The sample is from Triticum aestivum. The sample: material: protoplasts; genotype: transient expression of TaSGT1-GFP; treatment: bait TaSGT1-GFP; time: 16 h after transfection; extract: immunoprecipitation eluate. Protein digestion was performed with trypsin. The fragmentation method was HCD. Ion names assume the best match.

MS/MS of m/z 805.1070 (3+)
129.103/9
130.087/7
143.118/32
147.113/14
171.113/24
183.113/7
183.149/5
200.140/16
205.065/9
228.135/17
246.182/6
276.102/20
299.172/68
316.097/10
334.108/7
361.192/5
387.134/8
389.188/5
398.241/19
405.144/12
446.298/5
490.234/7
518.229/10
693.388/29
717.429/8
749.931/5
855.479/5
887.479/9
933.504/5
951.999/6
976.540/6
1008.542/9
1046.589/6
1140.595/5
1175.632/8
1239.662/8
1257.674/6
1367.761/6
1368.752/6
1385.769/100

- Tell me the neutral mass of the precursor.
  M = (m/z − 1.00728) × 3 = 2412.299 Da.

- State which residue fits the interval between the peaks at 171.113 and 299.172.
  Gap 128.059: glutamine (Q), residue mass 128.059.

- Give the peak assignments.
  147.113 y1 +K, 246.182 y2 +V, 446.298 y4 +SL, 717.429 y6 +RD, 933.504 y8 +TD, 1046.589 y9 +L, 1175.632 y10 +E, 1385.769 y12 +PI, 693.388 y12++, 749.931 y13++ +I, 887.479 y16++ +GM(+15.99)A, 951.999 y17++ +E, 1008.542 y18++ +L, 171.113 b2 +AV, 299.172 b3 +Q, 398.241 b4 +V, 129.103 y1-H2O, 130.087 y1-NH3, 1367.761 y12-H2O, 1368.752 y12-NH3, 855.479 y16-CH4SO++, 976.540 y18-CH4SO++, 143.118 a2, 200.140 internal VQ-CO, 205.065 internal GM(+15.99), 228.135 internal VQ, 276.102 internal GM(+15.99)A, 316.097 internal EGM(+15.99)-H2O, 334.108 internal EGM(+15.99), 389.188 internal GM(+15.99)AI, 405.144 internal EGM(+15.99)A

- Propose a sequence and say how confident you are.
  AVQVLEGM(+15.99)AIPIELTDRDSLVK (secure, 99%)

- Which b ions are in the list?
  b2, b3 and b4.

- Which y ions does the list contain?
  y1, y2, y4, y6, y8, y9, y10, y12, y13, y16, y17 and y18.

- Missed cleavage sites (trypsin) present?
  The count is 1, after R17.